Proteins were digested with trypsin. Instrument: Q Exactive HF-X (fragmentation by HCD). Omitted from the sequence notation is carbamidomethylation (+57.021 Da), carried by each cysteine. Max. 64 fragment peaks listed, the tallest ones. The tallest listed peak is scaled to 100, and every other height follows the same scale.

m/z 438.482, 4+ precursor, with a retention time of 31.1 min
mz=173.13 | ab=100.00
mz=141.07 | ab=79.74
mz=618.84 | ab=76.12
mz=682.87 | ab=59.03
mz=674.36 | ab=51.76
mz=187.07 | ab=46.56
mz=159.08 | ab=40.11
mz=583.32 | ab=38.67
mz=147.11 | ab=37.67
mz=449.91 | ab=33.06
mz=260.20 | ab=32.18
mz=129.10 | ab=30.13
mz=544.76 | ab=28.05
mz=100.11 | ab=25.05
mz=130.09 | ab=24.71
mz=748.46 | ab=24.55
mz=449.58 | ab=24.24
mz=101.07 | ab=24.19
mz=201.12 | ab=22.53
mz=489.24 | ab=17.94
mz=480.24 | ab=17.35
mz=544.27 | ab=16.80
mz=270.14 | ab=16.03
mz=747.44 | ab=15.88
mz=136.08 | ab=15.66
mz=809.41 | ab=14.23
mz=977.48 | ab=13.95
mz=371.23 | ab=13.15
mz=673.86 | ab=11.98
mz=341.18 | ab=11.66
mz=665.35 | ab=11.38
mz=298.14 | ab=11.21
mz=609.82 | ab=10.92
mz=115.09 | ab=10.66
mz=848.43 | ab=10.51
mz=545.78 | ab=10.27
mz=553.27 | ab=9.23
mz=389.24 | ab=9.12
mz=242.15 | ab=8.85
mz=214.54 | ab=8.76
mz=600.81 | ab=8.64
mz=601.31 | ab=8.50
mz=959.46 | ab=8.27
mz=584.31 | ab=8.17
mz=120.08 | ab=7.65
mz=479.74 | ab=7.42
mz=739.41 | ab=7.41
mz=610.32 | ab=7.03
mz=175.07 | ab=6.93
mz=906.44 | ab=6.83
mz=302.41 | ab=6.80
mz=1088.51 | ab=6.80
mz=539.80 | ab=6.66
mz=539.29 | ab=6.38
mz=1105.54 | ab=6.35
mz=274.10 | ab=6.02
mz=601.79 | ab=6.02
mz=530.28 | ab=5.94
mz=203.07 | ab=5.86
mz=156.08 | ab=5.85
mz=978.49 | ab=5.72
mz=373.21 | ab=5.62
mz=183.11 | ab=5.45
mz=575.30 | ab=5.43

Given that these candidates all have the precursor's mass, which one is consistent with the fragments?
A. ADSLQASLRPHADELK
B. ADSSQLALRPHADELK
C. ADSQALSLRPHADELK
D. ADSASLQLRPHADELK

Answer: A, ADSLQASLRPHADELK.

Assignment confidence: 0.99
Fragment matches: 147.11 = y1 +K | 260.20 = y2 +L | 389.24 = y3 +E | 575.30 = y5 +AD | 809.41 = y7 +PH | 539.80 = y9^2 +LR | 583.32 = y10^2 +S | 618.84 = y11^2 +A | 682.87 = y12^2 +Q | 739.41 = y13^2 +L | 187.07 = b2 +AD | 274.10 = b3 +S | 129.10 = y1-18 | 130.09 = y1-17 | 371.23 = y3-18 | 610.32 = y11-17^2 | 673.86 = y12-18^2 | 674.36 = y12-17^2 | 159.08 = a2 | 584.31 = precursor^3 | 173.13 = internal-SL-28 | 175.07 = internal-DS-28 | 183.11 = internal-SL-18 | 201.12 = internal-SL | 203.07 = internal-DS | 242.15 = internal-LQ | 101.07 = immonium Q